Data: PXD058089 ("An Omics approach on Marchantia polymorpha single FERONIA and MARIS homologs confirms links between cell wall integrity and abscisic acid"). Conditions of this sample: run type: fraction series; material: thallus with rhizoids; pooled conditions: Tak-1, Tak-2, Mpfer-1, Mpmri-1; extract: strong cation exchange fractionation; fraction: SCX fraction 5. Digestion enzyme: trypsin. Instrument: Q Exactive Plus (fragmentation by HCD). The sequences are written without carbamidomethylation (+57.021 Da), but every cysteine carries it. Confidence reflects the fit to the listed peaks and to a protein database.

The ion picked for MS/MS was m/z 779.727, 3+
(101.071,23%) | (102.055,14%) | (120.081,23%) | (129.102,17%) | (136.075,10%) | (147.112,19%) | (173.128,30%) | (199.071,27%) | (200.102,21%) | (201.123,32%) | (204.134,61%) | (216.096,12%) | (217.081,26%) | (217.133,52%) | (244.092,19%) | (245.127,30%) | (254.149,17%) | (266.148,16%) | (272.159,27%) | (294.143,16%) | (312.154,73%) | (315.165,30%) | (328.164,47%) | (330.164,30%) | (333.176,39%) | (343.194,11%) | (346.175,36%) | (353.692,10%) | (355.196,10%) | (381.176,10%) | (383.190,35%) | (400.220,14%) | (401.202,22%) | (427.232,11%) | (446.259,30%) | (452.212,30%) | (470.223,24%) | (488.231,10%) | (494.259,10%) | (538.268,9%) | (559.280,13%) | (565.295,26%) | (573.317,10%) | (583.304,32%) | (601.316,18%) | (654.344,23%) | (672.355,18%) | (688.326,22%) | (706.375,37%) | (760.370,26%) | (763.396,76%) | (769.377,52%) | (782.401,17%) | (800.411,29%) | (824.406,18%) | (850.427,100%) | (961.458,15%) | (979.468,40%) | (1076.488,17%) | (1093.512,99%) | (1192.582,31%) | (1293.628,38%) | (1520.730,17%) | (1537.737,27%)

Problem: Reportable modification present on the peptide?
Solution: No modifications to list.

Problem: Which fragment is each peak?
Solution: y1 +K at 147.112 | y2 +G at 204.134 | y3 +E at 333.176 | y4 +L at 446.259 | y6 +PY at 706.375 | y6++ at 353.692 | y7 +G at 763.396 | y8 +S at 850.427 | y9 +E at 979.468 | y10 +N at 1093.512 | y11 +V at 1192.582 | y12 +T at 1293.628 | y14 +PF at 1537.737 | y14++ at 769.377 | b2 +ES at 217.081 | b3 +L at 330.164 | b4 +A at 401.202 | b5 +S at 488.231 | b6 +L at 601.316 | b7 +A at 672.355 | b8 +Q at 800.411 | y1-H2O at 129.102 | y3-H2O at 315.165 | y9-H2O at 961.458 | y10-NH3 at 1076.488 | y14-NH3 at 1520.730 | y14-H2O++ at 760.370 | y15-H2O++ at 824.406 | b2-H2O at 199.071 | b3-H2O at 312.154 | b4-H2O at 383.190 | b5-H2O at 470.223 | b6-H2O at 583.304 | b7-H2O at 654.344 | b8-H2O at 782.401 | a1 at 102.055 | internal-SL-CO at 173.128 | internal-AQ at 200.102 | internal-SL at 201.123 | internal-NE-CO at 216.096 | internal-PF-CO at 217.133 | internal-NE at 244.092 | internal-PF at 245.127 | internal-SLA-H2O at 254.149 | internal-SLA at 272.159 | internal-PFT-H2O at 328.164 | internal-ASLA at 343.194 | internal-PFT at 346.175 | internal-SLAQ at 400.220 | internal-PFTVNE at 688.326 | imm. Q at 101.071 | imm. F at 120.081 | imm. Y at 136.075

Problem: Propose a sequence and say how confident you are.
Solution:
1) ESLASLAQPFTVNESGPYLEGK	99%

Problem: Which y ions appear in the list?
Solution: y1, y2, y3, y4, y6, y7, y8, y9, y10, y11, y12 and y14.

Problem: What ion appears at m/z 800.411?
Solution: mz=800.411; ion=b8; description=the first 8 residues (ESLASLAQ), charge 1+

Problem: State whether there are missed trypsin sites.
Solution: No.